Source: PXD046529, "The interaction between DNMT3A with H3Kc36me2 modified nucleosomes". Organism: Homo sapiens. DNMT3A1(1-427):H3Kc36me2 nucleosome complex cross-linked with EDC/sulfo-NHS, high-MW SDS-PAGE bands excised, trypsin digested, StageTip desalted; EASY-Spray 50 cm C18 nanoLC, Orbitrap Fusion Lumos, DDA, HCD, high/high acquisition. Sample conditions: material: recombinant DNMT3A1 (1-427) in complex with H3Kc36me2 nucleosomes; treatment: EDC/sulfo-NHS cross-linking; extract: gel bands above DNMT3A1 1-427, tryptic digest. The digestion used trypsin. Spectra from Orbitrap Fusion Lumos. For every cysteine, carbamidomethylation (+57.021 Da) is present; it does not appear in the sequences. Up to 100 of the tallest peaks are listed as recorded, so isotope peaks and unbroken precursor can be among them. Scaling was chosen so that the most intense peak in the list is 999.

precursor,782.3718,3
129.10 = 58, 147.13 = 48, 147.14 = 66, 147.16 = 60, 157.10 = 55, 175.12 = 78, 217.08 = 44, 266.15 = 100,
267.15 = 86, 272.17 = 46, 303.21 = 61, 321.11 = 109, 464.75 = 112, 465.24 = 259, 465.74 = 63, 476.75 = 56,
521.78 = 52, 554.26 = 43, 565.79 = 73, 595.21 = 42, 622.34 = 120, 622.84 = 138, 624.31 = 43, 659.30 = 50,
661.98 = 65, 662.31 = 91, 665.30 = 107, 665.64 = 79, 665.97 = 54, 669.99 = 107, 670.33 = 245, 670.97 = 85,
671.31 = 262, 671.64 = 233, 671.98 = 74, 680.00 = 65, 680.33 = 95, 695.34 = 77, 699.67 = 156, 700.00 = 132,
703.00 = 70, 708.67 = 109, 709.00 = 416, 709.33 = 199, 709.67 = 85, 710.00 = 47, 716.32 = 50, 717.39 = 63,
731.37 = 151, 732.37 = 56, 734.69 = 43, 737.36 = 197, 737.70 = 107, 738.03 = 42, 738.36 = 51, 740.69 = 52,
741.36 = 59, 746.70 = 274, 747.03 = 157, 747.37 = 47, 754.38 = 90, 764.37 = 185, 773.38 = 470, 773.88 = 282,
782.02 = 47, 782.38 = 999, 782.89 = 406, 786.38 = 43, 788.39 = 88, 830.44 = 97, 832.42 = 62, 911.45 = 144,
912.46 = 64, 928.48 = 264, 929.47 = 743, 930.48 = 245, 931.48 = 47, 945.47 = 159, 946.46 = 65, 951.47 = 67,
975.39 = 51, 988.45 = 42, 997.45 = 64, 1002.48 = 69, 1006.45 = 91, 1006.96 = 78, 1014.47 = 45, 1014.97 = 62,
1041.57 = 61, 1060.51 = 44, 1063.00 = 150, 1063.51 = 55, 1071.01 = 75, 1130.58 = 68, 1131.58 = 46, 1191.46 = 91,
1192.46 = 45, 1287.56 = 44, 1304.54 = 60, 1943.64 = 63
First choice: [Carbamyl]-SPSMAQDSGASELLPNGDLEKR (long shot, 30%)
Neutral mass: 2344.094 Da
Matched peaks: 928.48 y8 | 911.45 y8-NH3 | 464.75 y8++ | 1191.46 b12 | 175.12 y1 | 912.46 y8-NH3 M+1 | 717.39 y6 | 303.21 y2 | 1041.57 y9 | 1304.54 b13 | 975.39 b10 | 1192.46 b12 M+1